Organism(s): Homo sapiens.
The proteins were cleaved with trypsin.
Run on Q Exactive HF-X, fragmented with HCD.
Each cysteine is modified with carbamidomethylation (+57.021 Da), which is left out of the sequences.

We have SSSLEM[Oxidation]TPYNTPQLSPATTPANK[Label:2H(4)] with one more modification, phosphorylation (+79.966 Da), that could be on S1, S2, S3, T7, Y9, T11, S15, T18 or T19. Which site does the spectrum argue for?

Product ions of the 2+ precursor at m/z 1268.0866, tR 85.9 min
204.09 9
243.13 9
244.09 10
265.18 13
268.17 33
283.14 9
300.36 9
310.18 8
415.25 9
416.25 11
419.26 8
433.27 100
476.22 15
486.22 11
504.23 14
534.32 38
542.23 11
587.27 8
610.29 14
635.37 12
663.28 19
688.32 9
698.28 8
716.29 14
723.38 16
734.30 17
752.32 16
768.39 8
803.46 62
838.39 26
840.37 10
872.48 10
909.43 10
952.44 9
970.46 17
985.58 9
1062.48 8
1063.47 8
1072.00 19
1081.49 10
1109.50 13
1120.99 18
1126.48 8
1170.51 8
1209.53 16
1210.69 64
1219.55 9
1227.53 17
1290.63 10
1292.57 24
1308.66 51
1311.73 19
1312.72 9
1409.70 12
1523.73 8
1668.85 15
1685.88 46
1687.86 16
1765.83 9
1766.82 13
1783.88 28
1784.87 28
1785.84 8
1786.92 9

S15 is the modified position, so the peptide reads SSSLEM[Oxidation]TPYNTPQLS[Phospho]PATTPANK[Label:2H(4)]. y6 at 635.37 and y8 at 803.46: consistent with S15, not with T18. What is seen for y9 at 970.46, b11 at 1227.53 and y12 at 1308.66 fits S15 and does not fit T11. The assignment to S15 agrees with y5 at 534.32, y6 at 635.37 and y8 at 803.46, while the assignment to T19 does not.

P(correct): 99%
Matched peaks: 265.18 (y2), 433.27 (y4), 534.32 (y5), 635.37 (y6), 803.46 (y8), 970.46 (y9), 1308.66 (y12), 1409.70 (y13), 1783.88 (y16), 504.23 (b5), 752.32 (b7), 1126.48 (b10), 1227.53 (b11), 416.25 (y4-NH3), 872.48 (y9-H3PO4), 952.44 (y9-H2O), 985.58 (y10-H3PO4), 1210.69 (y12-H3PO4), 1311.73 (y13-H3PO4), 1685.88 (y16-H3PO4), 1766.82 (y16-NH3), 1786.92 (y17-H3PO4), 1072.00 (y19-H2O²⁺), 244.09 (b3-H2O), 486.22 (b5-H2O), 587.27 (b6-CH4SO), 688.32 (b7-CH4SO), 734.30 (b7-H2O), 1062.48 (b10-CH4SO), 243.13 (internal-LE), 283.14 (internal-PAN), 476.22 (internal-TPYN)